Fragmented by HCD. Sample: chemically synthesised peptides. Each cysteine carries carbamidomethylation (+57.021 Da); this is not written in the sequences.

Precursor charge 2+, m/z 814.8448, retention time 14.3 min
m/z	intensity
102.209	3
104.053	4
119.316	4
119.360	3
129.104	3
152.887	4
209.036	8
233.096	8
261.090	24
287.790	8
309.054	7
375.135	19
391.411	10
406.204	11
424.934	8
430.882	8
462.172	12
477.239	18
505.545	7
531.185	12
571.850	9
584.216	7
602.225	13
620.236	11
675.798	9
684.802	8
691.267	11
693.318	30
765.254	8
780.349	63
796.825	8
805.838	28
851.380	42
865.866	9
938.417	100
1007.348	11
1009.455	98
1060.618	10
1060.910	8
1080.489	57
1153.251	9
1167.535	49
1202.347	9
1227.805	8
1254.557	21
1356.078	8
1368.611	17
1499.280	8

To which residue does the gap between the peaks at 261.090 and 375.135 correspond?
Between the peaks lies a gap of 114.045, matching asparagine (N), for which the residue mass is 114.043.

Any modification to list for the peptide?
Modifications to report: none.

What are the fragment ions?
{"406.204": "y4", "477.239": "y5 +A", "693.318": "y7 +SE", "780.349": "y8 +S", "851.380": "y9 +A", "938.417": "y10 +S", "1009.455": "y11 +A", "1080.489": "y12 +A", "1167.535": "y13 +S", "1254.557": "y14 +S", "1368.611": "y15 +N", "684.802": "y15++", "261.090": "b2 +ME", "375.135": "b3 +N", "462.172": "b4 +S", "620.236": "b6 +SA", "691.267": "b7 +A", "675.798": "y15-H2O++", "531.185": "b5-H2O", "602.225": "b6-H2O", "233.096": "a2", "805.838": "precursor-H2O++", "104.053": "immonium M"}

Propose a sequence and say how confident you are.
MENSSAASASSEAGSSR - firm

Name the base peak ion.
The m/z 938.417 peak is y10, meaning the last 10 residues (SASSEAGSSR), charge 1+.

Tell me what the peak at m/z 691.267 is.
The identity of the m/z 691.267 peak is b7: the first 7 residues (MENSSAA), charge 1+.